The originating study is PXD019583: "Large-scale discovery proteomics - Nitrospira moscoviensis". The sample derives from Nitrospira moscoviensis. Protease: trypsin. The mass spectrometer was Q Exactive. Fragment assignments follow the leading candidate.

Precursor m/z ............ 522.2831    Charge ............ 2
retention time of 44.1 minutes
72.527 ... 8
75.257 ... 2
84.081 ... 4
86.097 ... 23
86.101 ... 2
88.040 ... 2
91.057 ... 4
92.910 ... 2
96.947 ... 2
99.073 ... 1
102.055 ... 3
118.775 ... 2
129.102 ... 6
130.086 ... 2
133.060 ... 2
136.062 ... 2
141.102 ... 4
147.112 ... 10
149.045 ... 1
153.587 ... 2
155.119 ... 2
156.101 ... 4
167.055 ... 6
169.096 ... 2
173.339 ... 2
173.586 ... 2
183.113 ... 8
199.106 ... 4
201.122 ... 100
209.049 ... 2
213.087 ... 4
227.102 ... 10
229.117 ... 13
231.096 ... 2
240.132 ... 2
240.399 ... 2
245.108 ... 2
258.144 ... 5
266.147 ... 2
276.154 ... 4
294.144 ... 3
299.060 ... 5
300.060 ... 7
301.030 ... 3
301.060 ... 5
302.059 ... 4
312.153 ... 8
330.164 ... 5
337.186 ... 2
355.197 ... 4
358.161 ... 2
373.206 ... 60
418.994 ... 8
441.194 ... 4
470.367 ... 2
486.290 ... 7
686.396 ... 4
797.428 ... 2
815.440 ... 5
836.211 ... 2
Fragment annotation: immonium K-NH3 at 84.081, immonium L/I at 86.097, a1 at 88.040, immonium E at 102.055, y1-H2O at 129.102, y1-NH3 at 130.086, y1 at 147.112, int(PE-CO) at 199.106, a2 at 201.122, int(ET-H2O) at 213.087, int(PE) at 227.102, b2 at 229.117, int(ET) at 231.096, y2-H2O at 258.144, y2 at 276.154, a3 at 330.164, y3-H2O at 355.197, b3 at 358.161, y3 at 373.206, b4-H2O at 441.194, y4 at 486.290, y7 at 815.440
Interpretation: DIETVIPEK
Confidence in the match: confident, 99%
Other candidates: none close
PTMs: none
Molecular formula: C46H78N10O17
Calculated monoisotopic mass: 1042.5546 Da
Cleavages seen: 6 of 8
Precursor neutral mass: 1042.552 Da
Residues whose order the peaks leave open: D1-I2, T4-V5